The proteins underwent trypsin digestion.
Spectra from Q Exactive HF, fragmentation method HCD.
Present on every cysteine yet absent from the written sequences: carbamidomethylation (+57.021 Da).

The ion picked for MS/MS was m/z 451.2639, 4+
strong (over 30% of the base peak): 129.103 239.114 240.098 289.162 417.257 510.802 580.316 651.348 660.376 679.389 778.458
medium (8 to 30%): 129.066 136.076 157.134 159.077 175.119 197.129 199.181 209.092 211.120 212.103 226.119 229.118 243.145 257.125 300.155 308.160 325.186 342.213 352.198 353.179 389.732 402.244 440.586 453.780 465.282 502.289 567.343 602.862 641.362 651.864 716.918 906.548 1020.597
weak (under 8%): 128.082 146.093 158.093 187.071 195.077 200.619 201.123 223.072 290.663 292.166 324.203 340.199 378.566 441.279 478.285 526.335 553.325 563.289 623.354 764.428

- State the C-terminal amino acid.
  R = arginine.

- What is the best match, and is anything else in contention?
  QQIIDAINKVVYKGGR (confident, 99%)

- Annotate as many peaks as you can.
  136.076: Y immonium | 158.093: y1-NH3 | 159.077: int(DA-CO) | 175.119: y1 | 187.071: int(DA) | 200.619: y4-NH3²⁺ | 201.123: int(ID-CO) | 229.118: int(ID) | 239.114: b2-H2O | 240.098: b2-NH3 | 243.145: int(NK) | 257.125: b2 | 289.162: y3 | 290.663: y5²⁺ | 292.166: int(YK) | 300.155: int(IDA) | 340.199: y6²⁺ | 342.213: a3 | 352.198: b3-H2O | 353.179: b3-NH3 | 378.566: y10³⁺ | 389.732: y7²⁺ | 402.244: y11³⁺ | 417.257: y4 | 440.586: y12³⁺ | 441.279: int(NKVV) | 453.780: y8²⁺ | 465.282: b4-H2O | 478.285: y13³⁺ | 502.289: y9-NH3²⁺ | 510.802: y9²⁺ | 553.325: b10-H2O²⁺ | 563.289: y5-NH3 | 567.343: y10²⁺ | 580.316: y5 | 602.862: y11²⁺ | 651.348: b6-H2O | 651.864: y12-NH3²⁺ | 660.376: y12²⁺ | 679.389: y6 | 716.918: y13²⁺ | 764.428: b7-H2O | 778.458: y7 | 906.548: y8 | 1020.597: y9